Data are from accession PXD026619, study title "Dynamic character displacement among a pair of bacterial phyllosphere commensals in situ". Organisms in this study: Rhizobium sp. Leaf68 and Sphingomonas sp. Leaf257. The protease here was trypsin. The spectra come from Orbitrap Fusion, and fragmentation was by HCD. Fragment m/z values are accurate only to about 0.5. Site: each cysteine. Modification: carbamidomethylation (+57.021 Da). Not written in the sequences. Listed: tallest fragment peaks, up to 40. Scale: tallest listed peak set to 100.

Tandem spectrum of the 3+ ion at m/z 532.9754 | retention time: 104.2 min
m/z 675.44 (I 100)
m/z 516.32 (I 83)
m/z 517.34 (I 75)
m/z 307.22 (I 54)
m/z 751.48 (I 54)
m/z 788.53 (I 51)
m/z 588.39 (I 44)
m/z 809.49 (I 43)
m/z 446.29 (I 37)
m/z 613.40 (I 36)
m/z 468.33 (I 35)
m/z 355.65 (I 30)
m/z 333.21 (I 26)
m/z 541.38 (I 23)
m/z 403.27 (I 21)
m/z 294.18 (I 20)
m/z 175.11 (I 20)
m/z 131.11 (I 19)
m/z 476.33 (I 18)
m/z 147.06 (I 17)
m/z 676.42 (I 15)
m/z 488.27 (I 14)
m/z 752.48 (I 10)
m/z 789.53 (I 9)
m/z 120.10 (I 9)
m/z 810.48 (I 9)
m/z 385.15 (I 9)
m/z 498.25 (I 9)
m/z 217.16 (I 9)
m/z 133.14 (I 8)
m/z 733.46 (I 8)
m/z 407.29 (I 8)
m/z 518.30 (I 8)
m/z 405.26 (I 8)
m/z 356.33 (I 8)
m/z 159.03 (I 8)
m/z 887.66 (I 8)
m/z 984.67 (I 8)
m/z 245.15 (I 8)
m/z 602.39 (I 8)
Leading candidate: PFSALPPVLSAALSAR
Assignment confidence: 99%
Competing matches: none found
Formula: C74H121N19O20
Precursor mass error: +0.5 ppm
Intensity explained: 71%
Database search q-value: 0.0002
Order taken from the database: P1-F2, S3-A4, S14-A15
Peak identities: 120.10 imm F; 175.11 y1; 217.16 a2; 245.15 b2; 307.22 b6^2; 333.21 y3; 385.15 b4-H2O; 403.27 b4; 405.26 b8^2; 446.29 y4; 488.27 a5; 498.25 b5-H2O; 516.32 b5; 517.34 y5; 518.30 y5+i; 588.39 y6; 613.40 b6; 675.44 y7; 788.53 y8; 789.53 y8+i; 809.49 b8; 810.48 b8+i; 887.66 y9; 984.67 y10